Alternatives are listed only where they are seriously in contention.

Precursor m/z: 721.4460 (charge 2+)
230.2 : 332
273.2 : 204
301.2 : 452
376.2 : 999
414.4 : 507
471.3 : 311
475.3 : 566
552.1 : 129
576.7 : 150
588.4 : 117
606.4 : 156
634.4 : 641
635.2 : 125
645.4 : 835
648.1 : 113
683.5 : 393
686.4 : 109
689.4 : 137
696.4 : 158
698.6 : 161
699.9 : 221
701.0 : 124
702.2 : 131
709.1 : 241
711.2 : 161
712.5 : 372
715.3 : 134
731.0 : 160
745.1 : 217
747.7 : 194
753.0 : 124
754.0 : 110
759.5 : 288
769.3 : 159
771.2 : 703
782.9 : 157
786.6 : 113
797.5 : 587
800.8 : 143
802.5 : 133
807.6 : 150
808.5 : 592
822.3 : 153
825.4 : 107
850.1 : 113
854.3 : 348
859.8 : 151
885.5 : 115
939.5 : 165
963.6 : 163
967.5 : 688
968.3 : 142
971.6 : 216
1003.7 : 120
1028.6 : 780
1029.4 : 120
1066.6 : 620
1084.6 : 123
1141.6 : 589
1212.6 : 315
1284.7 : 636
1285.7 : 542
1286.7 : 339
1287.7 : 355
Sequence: (tmt)-ALGYYGIVK(tmt)
Est. probability: 0.99
Other candidates: nothing close
Elemental formula: C64[13C]8H114N12[15N]2O16
Theoretical neutral mass: 1440.8746 Da
Precursor error: +2.0 ppm
Intensity explained: 51%
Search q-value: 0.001
From protein: Laminin subunit alpha-2 (LAMA2, P24043)
Location: 1452-1460
Protein's organism: Homo sapiens
Specificity: one end was not made by the enzyme
Peaks accounted for:
| m/z | ion |
|---|---|
| 273.2 | a1 |
| 301.2 | b1 |
| 376.2 | y1 |
| 414.4 | b2 |
| 471.3 | b3 |
| 475.3 | y2 |
| 588.4 | y3 |
| 634.4 | b4 |
| 635.2 | b4 M+1 |
| 645.4 | y4 |
| 712.5 | parent-H2O^2 |
| 797.5 | b5 |
| 808.5 | y5 |
| 939.5 | a7 |
| 967.5 | b7 |
| 968.3 | b7 M+1 |
| 971.6 | y6 |
| 1028.6 | y7 |
| 1029.4 | y7 M+1 |
| 1066.6 | b8 |
| 1141.6 | y8 |

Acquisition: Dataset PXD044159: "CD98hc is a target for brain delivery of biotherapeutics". Organism(s): Homo sapiens. Peptides were produced with trypsin as the protease. Acquisition details: instrument Orbitrap Fusion, fragmentation CID. Fragment masses are of low resolution, good to about 0.5 m/z.